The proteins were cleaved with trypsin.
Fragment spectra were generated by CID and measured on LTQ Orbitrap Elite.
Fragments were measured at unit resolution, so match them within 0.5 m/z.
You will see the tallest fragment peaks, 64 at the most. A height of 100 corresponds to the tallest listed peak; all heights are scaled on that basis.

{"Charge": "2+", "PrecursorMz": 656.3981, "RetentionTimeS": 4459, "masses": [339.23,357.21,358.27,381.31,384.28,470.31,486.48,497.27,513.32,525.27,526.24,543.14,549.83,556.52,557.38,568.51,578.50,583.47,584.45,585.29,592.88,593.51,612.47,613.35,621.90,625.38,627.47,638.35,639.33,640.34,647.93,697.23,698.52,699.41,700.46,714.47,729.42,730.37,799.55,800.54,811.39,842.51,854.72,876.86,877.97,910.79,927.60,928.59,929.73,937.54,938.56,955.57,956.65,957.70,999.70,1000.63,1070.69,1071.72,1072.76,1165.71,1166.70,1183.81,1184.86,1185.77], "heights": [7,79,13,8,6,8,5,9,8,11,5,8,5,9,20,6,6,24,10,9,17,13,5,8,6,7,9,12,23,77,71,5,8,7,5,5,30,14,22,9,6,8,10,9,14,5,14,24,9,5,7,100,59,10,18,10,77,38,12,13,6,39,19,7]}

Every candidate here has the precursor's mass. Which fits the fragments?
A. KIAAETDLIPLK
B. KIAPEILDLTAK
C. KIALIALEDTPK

KIAAETDLIPLK, labeled A. The number of matched b and y ions is 15 for A, 6 for B and 5 for C.

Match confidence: confident, 99%
Peak labels: 339.23 = y3-H2O, 357.21 = y3, 358.27 = y3 iso1, 384.28 = b4, 470.31 = y4, 513.32 = b5, 583.47 = y5, 584.45 = y5 iso1, 698.52 = y6, 729.42 = b7, 730.37 = b7 iso1, 799.55 = y7, 800.54 = y7 iso1, 842.51 = b8, 927.60 = a9, 928.59 = y8, 929.73 = y8 iso1, 937.54 = b9-H2O, 938.56 = b9-NH3, 955.57 = b9, 956.65 = b9 iso1, 999.70 = y9, 1000.63 = y9 iso1, 1070.69 = y10, 1071.72 = y10 iso1, 1165.71 = b11, 1183.81 = y11, 1184.86 = y11 iso1